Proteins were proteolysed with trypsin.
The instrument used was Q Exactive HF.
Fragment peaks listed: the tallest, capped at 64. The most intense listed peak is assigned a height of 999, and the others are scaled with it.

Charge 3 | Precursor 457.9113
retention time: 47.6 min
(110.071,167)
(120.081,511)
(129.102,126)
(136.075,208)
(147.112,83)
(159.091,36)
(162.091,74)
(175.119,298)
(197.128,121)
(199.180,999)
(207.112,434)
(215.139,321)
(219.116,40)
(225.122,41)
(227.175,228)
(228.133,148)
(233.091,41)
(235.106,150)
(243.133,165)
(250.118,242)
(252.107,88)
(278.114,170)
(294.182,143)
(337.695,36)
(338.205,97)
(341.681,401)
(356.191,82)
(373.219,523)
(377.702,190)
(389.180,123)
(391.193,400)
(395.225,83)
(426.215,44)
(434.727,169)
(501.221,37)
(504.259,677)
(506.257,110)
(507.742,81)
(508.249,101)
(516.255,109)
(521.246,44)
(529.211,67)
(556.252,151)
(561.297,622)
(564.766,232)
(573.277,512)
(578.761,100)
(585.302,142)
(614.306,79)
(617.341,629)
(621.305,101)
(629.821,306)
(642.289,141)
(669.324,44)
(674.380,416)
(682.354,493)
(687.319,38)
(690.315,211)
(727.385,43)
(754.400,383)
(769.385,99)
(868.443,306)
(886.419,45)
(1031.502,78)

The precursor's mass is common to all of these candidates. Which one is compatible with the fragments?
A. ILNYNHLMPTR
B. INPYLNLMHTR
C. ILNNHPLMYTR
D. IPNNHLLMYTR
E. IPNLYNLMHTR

ILNYNHLMPTR, labeled A.

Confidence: 0.99
Fragment assignments: 199.180 a2; 504.259 y4; 617.341 y5; 373.219 y3; 573.277 y9 2+; 754.400 y6; 629.821 y10 2+; 868.443 y7; 175.119 y1; 250.118 int NY-CO; 564.766 y9-NH3 2+; 227.175 b2; 136.075 imm(Y); 377.702 y6 2+; 278.114 int NY; 434.727 y7 2+; 110.071 imm(H); 228.133 int LN; 516.255 y8 2+; 508.249 y8-NH3 2+ 13C; 621.305 y10-NH3 2+; 252.107 int NH; 356.191 y3-NH3; 507.742 y8-NH3 2+; 1031.502 y8; 529.211 int NYNH; 426.215 y7-NH3 2+